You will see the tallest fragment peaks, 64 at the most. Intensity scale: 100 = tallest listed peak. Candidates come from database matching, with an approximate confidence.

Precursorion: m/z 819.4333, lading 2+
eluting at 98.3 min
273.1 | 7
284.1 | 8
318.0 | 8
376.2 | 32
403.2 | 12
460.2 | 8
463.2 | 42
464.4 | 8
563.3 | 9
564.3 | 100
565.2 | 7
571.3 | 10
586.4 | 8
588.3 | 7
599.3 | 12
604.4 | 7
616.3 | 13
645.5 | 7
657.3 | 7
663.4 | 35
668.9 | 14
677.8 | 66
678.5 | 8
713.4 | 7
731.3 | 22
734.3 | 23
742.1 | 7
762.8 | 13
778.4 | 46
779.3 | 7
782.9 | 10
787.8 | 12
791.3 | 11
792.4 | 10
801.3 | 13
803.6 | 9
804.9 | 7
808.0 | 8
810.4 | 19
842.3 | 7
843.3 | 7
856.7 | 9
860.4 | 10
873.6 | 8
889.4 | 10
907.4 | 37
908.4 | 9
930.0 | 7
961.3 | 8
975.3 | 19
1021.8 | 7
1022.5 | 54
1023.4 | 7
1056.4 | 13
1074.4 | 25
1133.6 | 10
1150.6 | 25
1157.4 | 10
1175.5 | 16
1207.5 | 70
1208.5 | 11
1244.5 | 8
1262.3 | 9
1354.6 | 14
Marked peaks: b3 284.1 | y1 376.2 | a4 403.2 | a5 460.2 | y2 463.2 | y2 iso1 464.4 | y3 564.3 | y3 iso1 565.2 | a6 588.3 | b6-NH3 599.3 | y9^2 604.4 | b6 616.3 | y4-H2O 645.5 | y4 663.4 | y10-H2O^2 668.9 | y10^2 677.8 | b7-H2O 713.4 | b7 731.3 | y11^2 734.3 | y12^2 762.8 | y5 778.4 | y5 iso1 779.3 | precursor-H2O^2 810.4 | b8-H2O 842.3 | b8-NH3 843.3 | b8 860.4 | y6-H2O 889.4 | y6 907.4 | y6 iso1 908.4 | b9 975.3 | y7 1022.5 | y7 iso1 1023.4 | b10-H2O 1056.4 | b10 1074.4 | y8-NH3 1133.6 | y8 1150.6 | b11-H2O 1157.4 | b11 1175.5 | y9 1207.5 | y9 iso1 1208.5 | b12-H2O 1244.5 | y10 1354.6
Putative peptide: IGIFGQDEDVTSK[+229.1629]
Conf.: secure
Competing matches: none close
PTMs: a TMT 6/10/11-plex tag on K13
Monoisotopic mass: 1636.8511 Da
Share of listed intensity explained: 82%
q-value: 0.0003
From protein: Sarcoplasmic/endoplasmic reticulum calcium ATPase 2 (ATP2A2, P16615)
Residues: 638-650
Organism: Homo sapiens

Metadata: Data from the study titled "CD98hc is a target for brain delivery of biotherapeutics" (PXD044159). Material from Homo sapiens was analysed. Digest: trypsin. Fragmentation: CID; instrument: Orbitrap Fusion. The fragment scans are low resolution (about ±0.5 m/z).